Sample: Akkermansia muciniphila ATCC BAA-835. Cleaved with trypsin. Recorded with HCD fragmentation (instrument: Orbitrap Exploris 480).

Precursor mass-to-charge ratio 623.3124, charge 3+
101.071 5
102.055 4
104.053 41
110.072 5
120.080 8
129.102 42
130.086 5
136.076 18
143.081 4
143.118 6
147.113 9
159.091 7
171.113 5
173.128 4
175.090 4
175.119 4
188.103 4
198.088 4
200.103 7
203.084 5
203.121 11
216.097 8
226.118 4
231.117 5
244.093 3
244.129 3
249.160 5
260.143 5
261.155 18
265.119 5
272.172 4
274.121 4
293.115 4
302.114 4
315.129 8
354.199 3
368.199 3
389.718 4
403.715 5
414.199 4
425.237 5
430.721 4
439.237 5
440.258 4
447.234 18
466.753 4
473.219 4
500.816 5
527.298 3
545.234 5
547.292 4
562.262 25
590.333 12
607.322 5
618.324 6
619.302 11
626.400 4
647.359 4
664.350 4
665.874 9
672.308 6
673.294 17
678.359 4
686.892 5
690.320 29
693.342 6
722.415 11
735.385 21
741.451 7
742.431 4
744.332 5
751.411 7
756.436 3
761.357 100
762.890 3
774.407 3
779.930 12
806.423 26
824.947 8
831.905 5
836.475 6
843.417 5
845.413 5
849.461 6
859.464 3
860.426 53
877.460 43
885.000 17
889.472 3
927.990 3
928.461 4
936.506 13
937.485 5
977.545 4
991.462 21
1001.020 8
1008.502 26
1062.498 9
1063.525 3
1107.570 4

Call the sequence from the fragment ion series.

Precursor: m/z 623.3124; charge: 3+; neutral mass: 1866.915 Da.

Starting from water plus a proton (19.018), the y series reads from the C-terminus:
y1 147.113: +128.095 = K
y2 261.155: +114.042 = N
y3 447.234: +186.079 = W
y4 562.262: +115.028 = D
y5 690.320: +128.058 = Q
y6 761.357: +71.037 = A
y7 860.426: +99.069 = V
y8 991.462: +131.036 = M
y9 1062.498: +71.036 = A
Delta (MH+ - last y): 805.42 = a gap (residues unknown)

From a start of one proton (1.007), the b ions read from the N-terminal end:
b2 260.143: +259.136 = maybe K + M; order not shown
b 607.322: +347.179 = a gap (residues unknown)
b 664.350: +57.028 = G
b 735.385: +71.035 = A
b 806.423: +71.038 = A
b 877.460: +71.037 = A
b 1008.502: +131.042 = M
b 1107.570: +99.068 = V

Reading, N- to C-terminus: [gap 259.136][gap 347.179]GAAAMVAQDWNK (unresolved stretches are given as masses).

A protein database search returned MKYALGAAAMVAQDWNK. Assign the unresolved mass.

259.136: MK, 259.135 by calculation
347.179: YAL, 347.185 by calculation
The whole peptide comes to 1866.912 Da, against 1866.915 measured.

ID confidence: firm, 99%
Peak identities: [(761.357, "y6"), (860.426, "y7"), (877.460, "b9"), (129.102, "y1-H2O"), (104.053, "imm M"), (690.320, "y5"), (1008.502, "b10"), (806.423, "b8"), (562.262, "y4"), (991.462, "y8"), (735.385, "b7"), (261.155, "y2"), (136.076, "imm Y"), (447.234, "y3"), (673.294, "y5-NH3"), (203.121, "int(MV-CO)"), (1062.498, "y9"), (147.113, "y1"), (315.129, "int(AQD)"), (216.097, "int(QD-CO)"), (200.103, "int(AQ)"), (159.091, "imm W"), (672.308, "y5-H2O"), (143.118, "int(LG-CO)"), (849.461, "a9"), (439.237, "b9²⁺"), (171.113, "int(LG)"), (101.071, "imm Q"), (130.086, "y1-NH3"), (403.715, "b8²⁺"), (607.322, "b5"), (203.084, "int(AM)"), (231.117, "int(MV)"), (260.143, "b2"), (545.234, "y4-NH3"), (744.332, "y6-NH3"), (430.721, "y7²⁺"), (664.350, "b6"), (1107.570, "b11"), (274.121, "int(AAM)"), (302.114, "int(DW)"), (414.199, "int(VAQD)"), (175.090, "int(AM-CO)"), (143.081, "int(AA)"), (244.093, "int(QD)"), (368.199, "b7²⁺"), (244.129, "y2-NH3")]